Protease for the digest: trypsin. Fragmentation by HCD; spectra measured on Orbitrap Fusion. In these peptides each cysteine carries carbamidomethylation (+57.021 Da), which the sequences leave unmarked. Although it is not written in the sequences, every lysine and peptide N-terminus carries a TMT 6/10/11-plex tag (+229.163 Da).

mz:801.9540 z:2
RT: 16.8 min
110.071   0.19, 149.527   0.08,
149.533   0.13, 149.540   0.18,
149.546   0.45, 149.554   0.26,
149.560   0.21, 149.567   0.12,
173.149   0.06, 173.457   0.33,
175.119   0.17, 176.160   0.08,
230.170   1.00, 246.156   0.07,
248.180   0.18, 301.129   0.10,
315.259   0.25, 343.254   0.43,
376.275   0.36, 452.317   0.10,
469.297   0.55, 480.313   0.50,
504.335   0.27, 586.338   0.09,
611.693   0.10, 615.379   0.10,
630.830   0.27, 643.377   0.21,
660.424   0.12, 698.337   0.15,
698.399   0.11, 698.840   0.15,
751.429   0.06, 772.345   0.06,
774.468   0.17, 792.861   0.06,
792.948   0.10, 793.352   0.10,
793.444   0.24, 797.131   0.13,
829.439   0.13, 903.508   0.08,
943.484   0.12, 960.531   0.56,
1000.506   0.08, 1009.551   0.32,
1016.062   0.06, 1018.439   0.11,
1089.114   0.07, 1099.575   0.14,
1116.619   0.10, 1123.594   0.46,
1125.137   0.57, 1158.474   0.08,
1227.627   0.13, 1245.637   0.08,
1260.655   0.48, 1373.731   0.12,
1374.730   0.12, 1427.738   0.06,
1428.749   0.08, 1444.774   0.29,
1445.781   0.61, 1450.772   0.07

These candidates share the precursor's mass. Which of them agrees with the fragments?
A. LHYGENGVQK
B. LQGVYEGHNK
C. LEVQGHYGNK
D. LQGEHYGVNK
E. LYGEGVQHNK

LHYGENGVQK, option A.

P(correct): 99%
Peak assignments: 110.071 H immonium | 230.170 whole tag | 301.129 int HY | 315.259 a1 | 343.254 b1 | 376.275 y1 | 452.317 a2 | 480.313 b2 | 504.335 y2 | 615.379 a3 | 630.830 y9^2 | 643.377 b3 | 660.424 y4 | 774.468 y5 | 792.948 precursor-H2O^2 | 793.444 precursor-NH3^2 | 829.439 b5 | 903.508 y6 | 943.484 b6 | 960.531 y7 | 1000.506 b7 | 1099.575 b8 | 1123.594 y8 | 1227.627 b9 | 1260.655 y9